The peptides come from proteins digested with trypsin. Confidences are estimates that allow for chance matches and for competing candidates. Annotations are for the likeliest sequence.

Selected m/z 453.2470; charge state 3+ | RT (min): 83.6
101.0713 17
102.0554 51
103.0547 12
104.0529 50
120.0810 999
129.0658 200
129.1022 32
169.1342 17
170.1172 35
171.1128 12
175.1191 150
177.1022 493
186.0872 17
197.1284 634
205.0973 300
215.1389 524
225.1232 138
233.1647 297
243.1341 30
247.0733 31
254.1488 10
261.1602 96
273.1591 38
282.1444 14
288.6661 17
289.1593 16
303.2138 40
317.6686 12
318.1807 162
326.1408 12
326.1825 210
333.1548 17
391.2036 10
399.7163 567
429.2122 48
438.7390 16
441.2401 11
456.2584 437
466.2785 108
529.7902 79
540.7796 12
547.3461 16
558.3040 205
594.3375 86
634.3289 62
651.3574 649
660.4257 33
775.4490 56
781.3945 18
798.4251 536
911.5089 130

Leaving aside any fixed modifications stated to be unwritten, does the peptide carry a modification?
Modifications to report: none.

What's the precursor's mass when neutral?
In daltons, 1356.719, from (m/z − 1.00728) × 3.

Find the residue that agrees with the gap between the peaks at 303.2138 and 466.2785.
That is a gap of 163.0647, so it matches tyrosine (Y) (residue mass 163.0633).

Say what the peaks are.
y1 = 175.12, y2 = 303.21, y3 = 466.28, y4 = 594.34, y5 = 651.36, y5^2 = 326.18, y6 = 798.43, y6^2 = 399.72, y7 = 911.51, y7^2 = 456.26, y8^2 = 529.79, y9^2 = 558.30, b2 = 243.13, y4-17^2 = 289.16, y5-17 = 634.33, y5-17^2 = 317.67, y6-17 = 781.39, y6-17^2 = 391.20, b2-18 = 225.12, b3-18 = 282.14, b4-18 = 429.21, a1 = 102.06, a2 = 215.14, internal-IG = 171.11, internal-GF-28 = 177.10, internal-GQ = 186.09, internal-GF = 205.10, internal-FL-28 = 233.16, internal-FL = 261.16, internal-IGF = 318.18, internal-FGQ = 333.15, Imm-Q = 101.07, Imm-F = 120.08

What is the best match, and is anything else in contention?
EIGFLFGQYKR (0.99)